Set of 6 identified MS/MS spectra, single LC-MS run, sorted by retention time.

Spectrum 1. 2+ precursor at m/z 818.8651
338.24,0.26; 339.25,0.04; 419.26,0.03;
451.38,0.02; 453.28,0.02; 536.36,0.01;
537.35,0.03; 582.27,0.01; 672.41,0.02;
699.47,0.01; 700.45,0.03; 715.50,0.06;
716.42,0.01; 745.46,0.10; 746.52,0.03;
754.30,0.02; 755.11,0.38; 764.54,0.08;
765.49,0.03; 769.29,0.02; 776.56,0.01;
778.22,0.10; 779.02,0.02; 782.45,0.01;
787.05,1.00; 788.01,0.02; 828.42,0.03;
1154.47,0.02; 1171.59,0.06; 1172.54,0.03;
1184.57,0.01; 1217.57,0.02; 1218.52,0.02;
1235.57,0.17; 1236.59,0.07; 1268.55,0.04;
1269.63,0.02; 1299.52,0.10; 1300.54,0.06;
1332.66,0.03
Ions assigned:
ion	m/z
y2	338.24
y3	453.28
y4	582.27
y6	828.42
y9	1218.52
b1	419.26
b7	1184.57
b8	1299.52
b8 M+1	1300.54
Rank 1: [iTRAQ8plex]-NM[Oxidation]QDM[Oxidation]VEDYR
ID confidence: 90%
Protein: Keratin, type II cytoskeletal 1 (KRT1, P04264); Location: 258-267; Observed mass: 1635.716 Da

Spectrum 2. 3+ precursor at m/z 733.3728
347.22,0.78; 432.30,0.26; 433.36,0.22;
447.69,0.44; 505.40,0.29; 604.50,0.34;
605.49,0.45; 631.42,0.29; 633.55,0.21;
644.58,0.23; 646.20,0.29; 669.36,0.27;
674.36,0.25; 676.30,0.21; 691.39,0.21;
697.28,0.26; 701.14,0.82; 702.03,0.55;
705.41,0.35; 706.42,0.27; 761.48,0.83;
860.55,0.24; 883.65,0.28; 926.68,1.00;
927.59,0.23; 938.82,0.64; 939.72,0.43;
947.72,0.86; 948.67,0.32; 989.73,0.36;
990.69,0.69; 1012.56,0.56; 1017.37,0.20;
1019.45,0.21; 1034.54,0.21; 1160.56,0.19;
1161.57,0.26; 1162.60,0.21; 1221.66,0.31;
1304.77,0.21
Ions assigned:
ion	m/z
y3	347.22
y6(2+)	505.40
y8(2+)	605.49
y13(2+)	883.65
b3	646.20
b4	761.48
b5	860.55
b6	989.73
b9	1304.77
b11(2+)	926.68
b13(2+)	1012.56
Rank 1: [iTRAQ8plex]-QNVDVEAEDK[iTRAQ8plex]DGDR
ID confidence: 99%
Protein: E3 ubiquitin-protein ligase MIB1 (Mib1, D3ZUV2); Location: 486-499; Observed mass: 2197.097 Da

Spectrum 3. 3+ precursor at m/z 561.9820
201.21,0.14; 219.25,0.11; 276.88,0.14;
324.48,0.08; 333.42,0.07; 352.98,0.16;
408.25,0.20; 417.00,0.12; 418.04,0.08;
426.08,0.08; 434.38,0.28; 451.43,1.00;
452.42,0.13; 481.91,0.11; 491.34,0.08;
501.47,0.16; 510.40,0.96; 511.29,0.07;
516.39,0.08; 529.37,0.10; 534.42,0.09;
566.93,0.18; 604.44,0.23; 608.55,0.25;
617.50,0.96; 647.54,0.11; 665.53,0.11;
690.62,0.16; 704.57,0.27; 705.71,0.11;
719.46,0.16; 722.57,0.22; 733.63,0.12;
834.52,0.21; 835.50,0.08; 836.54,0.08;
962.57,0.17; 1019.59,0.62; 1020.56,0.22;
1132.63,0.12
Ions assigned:
ion	m/z
y1	451.43
y2(2+)	276.88
y3	665.53
y3(2+)	333.42
y4	722.57
y5(2+)	426.08
b1	434.38
b2	491.34
b3	604.44
b4	719.46
b5	834.52
b6	962.57
b6(2+)	481.91
b7	1019.59
b7(2+)	510.40
b8	1132.63
b8(2+)	566.93
b9(2+)	617.50
y2-H2O	534.42
y3-H2O	647.54
y3-H2O(2+)	324.48
y4-H2O	704.57
y5-H2O(2+)	417.00
b7-H2O(2+)	501.47
b9-H2O(2+)	608.55
y1 M+1	452.42
y4-H2O M+1	705.71
b5 M+1	835.50
b7 M+1	1020.56
Rank 1: [iTRAQ8plex]-EGLDDQGLTK[iTRAQ8plex]
ID confidence: 99%
Protein: Polypyrimidine tract-binding protein 2 (Ptbp2, Q66H20); Location: 420-429; Observed mass: 1682.924 Da

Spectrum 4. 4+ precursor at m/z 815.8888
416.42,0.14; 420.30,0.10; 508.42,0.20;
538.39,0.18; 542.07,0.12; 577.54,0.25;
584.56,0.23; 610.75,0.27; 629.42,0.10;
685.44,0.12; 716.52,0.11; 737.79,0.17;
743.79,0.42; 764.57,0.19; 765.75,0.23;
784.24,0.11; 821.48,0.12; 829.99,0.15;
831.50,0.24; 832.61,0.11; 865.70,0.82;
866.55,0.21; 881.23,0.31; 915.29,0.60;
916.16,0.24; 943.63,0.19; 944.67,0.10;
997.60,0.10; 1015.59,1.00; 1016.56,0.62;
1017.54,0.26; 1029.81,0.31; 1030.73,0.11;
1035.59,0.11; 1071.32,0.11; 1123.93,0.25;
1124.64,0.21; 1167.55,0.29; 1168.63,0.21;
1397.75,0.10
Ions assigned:
ion	m/z
y7	831.50
y7(2+)	416.42
y9	1015.59
y9(2+)	508.42
b1	420.30
b7(2+)	542.07
b13(2+)	829.99
b14(2+)	865.70
b15(2+)	915.29
b16(2+)	943.63
b18(2+)	1029.81
b20(2+)	1123.93
y9-H2O	997.60
y7 M+1	832.61
y9 M+1	1016.56
Rank 1: [iTRAQ8plex]-DM[Oxidation]PHPLAGSSSEEAVGGDSTPSPDLLM[Oxidation]AR
ID confidence: 90%
Protein: Sorting nexin-30 (Snx30, A0A0G2JUF2); Location: 19-47; Observed mass: 3259.526 Da

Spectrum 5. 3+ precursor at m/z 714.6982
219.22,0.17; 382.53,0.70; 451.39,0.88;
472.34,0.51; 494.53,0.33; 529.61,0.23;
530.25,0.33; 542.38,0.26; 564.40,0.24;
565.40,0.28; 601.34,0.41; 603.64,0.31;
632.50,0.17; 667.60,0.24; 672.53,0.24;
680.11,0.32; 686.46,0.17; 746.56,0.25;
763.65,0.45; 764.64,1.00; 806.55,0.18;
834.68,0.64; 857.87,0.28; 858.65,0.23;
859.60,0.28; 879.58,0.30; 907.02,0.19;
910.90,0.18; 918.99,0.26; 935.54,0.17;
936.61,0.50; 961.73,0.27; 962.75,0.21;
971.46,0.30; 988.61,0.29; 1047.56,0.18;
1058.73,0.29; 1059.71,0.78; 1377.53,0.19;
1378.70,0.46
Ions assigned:
ion	m/z
y1	451.39
y3	667.60
y4	764.64
y5	879.58
y6	936.61
y7(2+)	542.38
b4	859.60
b5	988.61
b6	1059.71
b6(2+)	530.25
b7(2+)	603.64
b8(2+)	632.50
b9	1378.70
y4-H2O	746.56
Rank 1: [iTRAQ8plex]-EYYVEAFGDPSEK[iTRAQ8plex]
ID confidence: 99%
Protein: Histone-lysine N-methyltransferase, H3 lysine-36 specific (Nsd1, A0A8I6AMN8); Location: 363-375; Observed mass: 2141.073 Da

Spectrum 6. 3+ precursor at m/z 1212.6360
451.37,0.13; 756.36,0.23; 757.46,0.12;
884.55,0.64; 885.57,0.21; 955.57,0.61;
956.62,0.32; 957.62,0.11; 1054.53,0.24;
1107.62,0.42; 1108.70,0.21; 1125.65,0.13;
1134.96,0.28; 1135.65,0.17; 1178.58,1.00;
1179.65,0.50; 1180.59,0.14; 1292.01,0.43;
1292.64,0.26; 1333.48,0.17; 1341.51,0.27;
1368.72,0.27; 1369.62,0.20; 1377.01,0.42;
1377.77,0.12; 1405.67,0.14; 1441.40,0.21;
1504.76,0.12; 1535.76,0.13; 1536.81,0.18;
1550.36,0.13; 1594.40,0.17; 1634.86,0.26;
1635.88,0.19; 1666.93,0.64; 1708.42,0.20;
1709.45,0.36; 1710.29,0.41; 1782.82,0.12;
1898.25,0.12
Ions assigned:
ion	m/z
y1	451.37
y4	756.36
y6	884.55
y7	955.57
y8	1054.53
y9	1125.65
y11	1368.72
b9	1178.58
b12	1535.76
b13	1634.86
b19(2+)	1134.96
b22(2+)	1292.01
b24(2+)	1377.01
b8 or y19(2+)	1107.62
b23(2+) or y24-H2O(2+)	1341.51
b25(2+) or b11-NH3	1405.67
y4 M+1	757.46
y6 M+1	885.57
y7 M+1	956.62
b9 M+1	1179.65
y11 M+1	1369.62
b13 M+1	1635.88
Rank 1: [iTRAQ8plex]-VSM[Oxidation]ELGGLAPFIVFDSANVDQAVAGAM[Oxidation]ASK[iTRAQ8plex]
ID confidence: 90%
Protein: Succinate-semialdehyde dehydrogenase, mitochondrial (Aldh5a1, P51650); Location: 291-320; Observed mass: 3634.886 Da

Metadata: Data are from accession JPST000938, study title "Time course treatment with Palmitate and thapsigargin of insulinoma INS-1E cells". Sampled organism(s): Rattus rattus. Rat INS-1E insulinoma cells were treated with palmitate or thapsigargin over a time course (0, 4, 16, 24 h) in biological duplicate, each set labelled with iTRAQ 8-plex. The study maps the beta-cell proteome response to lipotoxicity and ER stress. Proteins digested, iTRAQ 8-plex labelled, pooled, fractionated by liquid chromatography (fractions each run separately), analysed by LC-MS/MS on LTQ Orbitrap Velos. The sample: material: INS-1E insulinoma cells; strain: INS-1E. The peptides come from proteins digested with trypsin. How were the spectra acquired? On LTQ Orbitrap Velos, using CID. Low-resolution MS/MS; allow 0.5 m/z on fragment masses.